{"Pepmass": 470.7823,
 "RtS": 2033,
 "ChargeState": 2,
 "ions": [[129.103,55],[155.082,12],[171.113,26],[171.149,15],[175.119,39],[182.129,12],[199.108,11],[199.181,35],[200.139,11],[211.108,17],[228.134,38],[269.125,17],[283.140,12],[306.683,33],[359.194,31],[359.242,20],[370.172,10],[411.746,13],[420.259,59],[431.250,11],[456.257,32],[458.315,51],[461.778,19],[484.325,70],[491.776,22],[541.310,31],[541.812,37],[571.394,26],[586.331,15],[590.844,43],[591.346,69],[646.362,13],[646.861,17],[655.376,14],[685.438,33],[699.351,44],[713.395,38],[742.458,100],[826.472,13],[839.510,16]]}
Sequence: TPGNIVAIR (confidence 0.99)
Molecular formula: C41H73N13O12 | Calculated mass: 939.5502 Da | Precursor error: -0.1 ppm | Intensity explained: 36% | Bonds covered: 6 of 8 | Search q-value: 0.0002
Ions assigned: 175.119 (y1 +R), 359.242 (y3 +AI), 571.394 (y5 +IV), 685.438 (y6 +N), 742.458 (y7 +G), 839.510 (y8 +P), 420.259 (y8(2+)), 199.108 (b2 +TP), 370.172 (b4 +GN), 411.746 (y8-NH3(2+)), 171.113 (a2), 228.134 (a3), 461.778 (parent-H2O(2+)), 269.125 (internal PGN)

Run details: Biological source: Moorella thermoacetica ATCC 39073. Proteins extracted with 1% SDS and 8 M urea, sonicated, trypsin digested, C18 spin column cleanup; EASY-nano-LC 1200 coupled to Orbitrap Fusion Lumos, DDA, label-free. The sample: strain: ATCC 39073. Digest: trypsin. Measured on Orbitrap Fusion Lumos (HCD).